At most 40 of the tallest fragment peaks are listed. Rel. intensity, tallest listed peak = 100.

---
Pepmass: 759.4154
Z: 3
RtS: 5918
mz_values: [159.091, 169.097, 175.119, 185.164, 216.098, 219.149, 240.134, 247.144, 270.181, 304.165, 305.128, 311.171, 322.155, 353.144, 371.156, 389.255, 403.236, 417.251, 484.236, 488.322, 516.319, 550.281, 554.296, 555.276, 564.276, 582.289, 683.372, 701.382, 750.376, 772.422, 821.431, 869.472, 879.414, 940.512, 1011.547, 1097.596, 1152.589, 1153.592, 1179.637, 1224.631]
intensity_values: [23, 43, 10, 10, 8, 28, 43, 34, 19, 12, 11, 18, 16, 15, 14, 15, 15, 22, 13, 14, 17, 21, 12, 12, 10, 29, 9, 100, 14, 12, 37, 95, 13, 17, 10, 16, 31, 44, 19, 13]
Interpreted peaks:
* 701.382 = y7+
* 772.422 = y8+
* 869.472 = y9+
* 940.512 = y10+
* 1011.547 = y11+
* 1179.637 = y13+
* 247.144 = b2+
* 403.236 = b4+
* 516.319 = b5+
* 1097.596 = b12+
* 683.372 = y7-H2O+
* 219.149 = a2+
* 488.322 = a5+
* 169.097 = internal-PA
* 216.098 = internal-TGG
* 240.134 = internal-APA
* 270.181 = internal-VGL
* 304.165 = internal-FVG
* 311.171 = internal-APAA
* 371.156 = internal-PGSE
* 417.251 = internal-FVGL
* 484.236 = internal-PGSEL
* 555.276 = internal-PGSELA
Rank 1: VFVGLPTTGGPAPAAAPAPGSELAK (confidence 90%)
Chemical formula: C104H166N26O31
Calculated mass: 2275.2212 Da
Precursor error: +1.4 ppm
Bond coverage: 9 of 24
From protein: Mitochondrial phosphate transporter (LOC548006, O80412)
Measured neutral mass: 2275.224 Da
Residues whose order the peaks leave open: V1-F2, V3-G4, P6-A12, P13-A14, P19-K25

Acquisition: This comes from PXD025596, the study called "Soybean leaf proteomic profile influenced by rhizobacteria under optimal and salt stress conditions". The specimen is from Glycine max. Sample details: material: leaf; setting: growth chamber, vermiculite; time: 28 days after planting. Digestion enzyme: trypsin. The peptides were measured on Q Exactive HF.